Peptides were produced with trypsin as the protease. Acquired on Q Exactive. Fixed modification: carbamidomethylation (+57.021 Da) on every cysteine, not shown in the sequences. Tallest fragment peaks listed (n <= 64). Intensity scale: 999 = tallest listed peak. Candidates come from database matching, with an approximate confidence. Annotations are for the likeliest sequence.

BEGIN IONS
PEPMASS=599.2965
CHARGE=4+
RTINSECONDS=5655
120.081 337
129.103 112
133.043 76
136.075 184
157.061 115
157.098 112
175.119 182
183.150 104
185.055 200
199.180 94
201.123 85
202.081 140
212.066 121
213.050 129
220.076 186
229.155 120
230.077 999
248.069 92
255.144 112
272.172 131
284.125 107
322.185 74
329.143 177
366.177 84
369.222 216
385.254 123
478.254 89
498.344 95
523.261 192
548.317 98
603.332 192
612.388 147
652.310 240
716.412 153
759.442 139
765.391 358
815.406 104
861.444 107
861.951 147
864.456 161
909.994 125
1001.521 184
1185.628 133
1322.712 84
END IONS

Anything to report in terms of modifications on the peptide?
No reportable modification.

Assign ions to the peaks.
120.081 -> immonium F, 133.043 -> immonium C(cam), 175.119 -> y(1), 202.081 -> a(2), 212.066 -> b(2)-H2O, 213.050 -> b(2)-NH3, 220.076 -> internal CS-CO, 230.077 -> b(2), 248.069 -> internal CS, 322.185 -> y(2), 329.143 -> b(3), 523.261 -> y(5), 652.310 -> y(6), 765.391 -> y(7), 815.406 -> b(16)^2, 861.444 -> y(17)^2, 861.951 -> y(17)^2 M+1, 864.456 -> y(8), 909.994 -> y(18)^2, 1001.521 -> y(9), 1185.628 -> y(11), 1322.712 -> y(12)

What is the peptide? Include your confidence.
DNVCSPGGATIHALHVLESGGFR (secure, 99%)